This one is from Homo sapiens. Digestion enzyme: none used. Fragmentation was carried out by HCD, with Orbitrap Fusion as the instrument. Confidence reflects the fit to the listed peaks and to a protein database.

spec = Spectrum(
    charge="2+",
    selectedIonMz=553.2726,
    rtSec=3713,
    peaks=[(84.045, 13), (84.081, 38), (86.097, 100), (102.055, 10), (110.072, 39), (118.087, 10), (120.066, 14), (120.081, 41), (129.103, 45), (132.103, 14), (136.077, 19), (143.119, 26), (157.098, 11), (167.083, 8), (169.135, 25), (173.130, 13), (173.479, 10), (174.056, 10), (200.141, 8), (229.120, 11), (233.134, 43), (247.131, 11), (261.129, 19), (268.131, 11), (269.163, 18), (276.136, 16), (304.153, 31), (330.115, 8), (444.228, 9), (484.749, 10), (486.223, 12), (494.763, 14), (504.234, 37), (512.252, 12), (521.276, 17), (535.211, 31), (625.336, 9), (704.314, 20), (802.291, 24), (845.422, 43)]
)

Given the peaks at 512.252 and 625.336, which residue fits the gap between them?
For a gap of 113.084, the match is leucine or isoleucine (L/I), with residue mass 113.084.

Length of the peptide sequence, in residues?
The peptide is 9 residues long.

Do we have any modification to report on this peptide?
Yes. Present: oxidation on M1.

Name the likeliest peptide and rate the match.
M(ox)LGYLNEHL [confident]

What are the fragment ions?
132.103 is y1, 269.163 is y2, 512.252 is y4, 625.336 is y5, 845.422 is y7, 261.129 is b2, 233.134 is a2, 521.276 is precursor-CH4SO++, 84.045 is Imm-E-H2O, 86.097 is Imm-L/I, 102.055 is Imm-E, 110.072 is Imm-H, 136.077 is Imm-Y